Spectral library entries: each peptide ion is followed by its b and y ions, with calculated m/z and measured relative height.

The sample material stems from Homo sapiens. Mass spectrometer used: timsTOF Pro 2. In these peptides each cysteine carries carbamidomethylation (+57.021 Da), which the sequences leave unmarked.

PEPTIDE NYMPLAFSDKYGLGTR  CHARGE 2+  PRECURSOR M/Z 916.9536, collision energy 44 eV
[276.167,26] = y2
[278.114,53] = b2
[333.188,32] = y3
[409.154,100] = b3
[446.272,53] = y4
[503.294,52] = y5
[506.207,72] = b4
[619.291,36] = b5
[666.357,76] = y6
[690.328,20] = b6
[794.452,19] = y7
[909.479,52] = y8
[996.511,91] = y9
[1143.579,45] = y10
[1214.616,95] = y11
[1330.614,33] = b11
[1424.753,55] = y13
[1500.719,17] = b13
[1555.794,17] = y14

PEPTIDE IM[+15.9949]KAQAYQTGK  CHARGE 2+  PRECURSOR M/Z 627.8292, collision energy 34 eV
[305.182,34] = y3
[433.241,48] = y4
[460.259,34] = b4
[596.304,100] = y5
[667.341,15] = y6
[795.400,30] = y7
[866.437,36] = y8
[1141.567,38] = y10

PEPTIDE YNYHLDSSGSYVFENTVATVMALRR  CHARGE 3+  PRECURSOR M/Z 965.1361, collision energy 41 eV
[578.236,41] = b4
[616.351,100] = y11++
[680.872,37] = y12++
[691.320,35] = b5
[806.347,28] = b6
[893.379,28] = b7
[917.535,33] = y8
[957.499,19] = y17++
[980.411,61] = b8
[1001.015,53] = y18++
[1016.603,52] = y9
[1044.531,9] = y19++
[1102.044,12] = y20++
[1158.586,33] = y21++
[1227.116,49] = y22++
[1360.145,26] = b24++

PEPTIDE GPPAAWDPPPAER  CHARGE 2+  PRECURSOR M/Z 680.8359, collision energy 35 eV
[323.171,29] = b4
[375.199,50] = y3
[394.208,54] = b5
[569.304,32] = y5
[580.288,47] = b6
[666.357,100] = y6
[695.315,76] = b7
[781.384,23] = y7
[967.463,11] = y8
[1038.500,31] = y9
[1109.537,70] = y10
[1186.553,11] = b12
[1206.590,43] = y11